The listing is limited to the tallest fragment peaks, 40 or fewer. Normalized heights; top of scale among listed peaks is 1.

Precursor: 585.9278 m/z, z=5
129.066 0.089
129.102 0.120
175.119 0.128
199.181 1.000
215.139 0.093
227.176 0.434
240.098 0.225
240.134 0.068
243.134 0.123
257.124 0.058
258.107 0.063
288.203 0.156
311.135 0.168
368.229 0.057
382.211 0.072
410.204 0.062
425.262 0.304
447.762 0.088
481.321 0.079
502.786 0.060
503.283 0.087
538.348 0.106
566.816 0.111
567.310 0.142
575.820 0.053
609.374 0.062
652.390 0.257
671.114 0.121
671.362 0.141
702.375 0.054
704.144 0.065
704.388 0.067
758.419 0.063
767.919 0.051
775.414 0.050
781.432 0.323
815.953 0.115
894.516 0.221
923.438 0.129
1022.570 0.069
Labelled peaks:
y1: 175.12
a2: 199.18
LE-CO internal: 215.14
b2: 227.18
EQ-H2O internal: 240.10
PAA internal: 240.13
LE internal: 243.13
QQ internal: 257.12
EQ internal: 258.11
y2: 288.20
KPAA internal: 368.23
y6-H2O++: 382.21
y3: 425.26
y7++: 447.76
y8-H2O++: 502.79
y8-NH3++: 503.28
y4: 538.35
y9-H2O++: 566.82
y9-NH3++: 567.31
y9++: 575.82
y5: 652.39
y13-H2O++: 758.42
b14++: 767.92
y6: 781.43
y14++: 815.95
y7: 894.52
y8: 1022.57
Candidates:
  ILEQAVYHNVKPAALQQQLENIHLR (very high)
Modified residues: none
Elemental formula: C131H213N39O37
Monoisotopic mass: 2924.5985 Da
Mass error: +1.4 ppm
Matched intensity: 79%
Cleavages seen: 12 of 24
Protein's organism: Homo sapiens
Residues whose order the peaks leave open: E3-K11, P12-A14, L15-Q16

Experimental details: The sample originates from Homo sapiens. MS2 fragmentation method: HCD.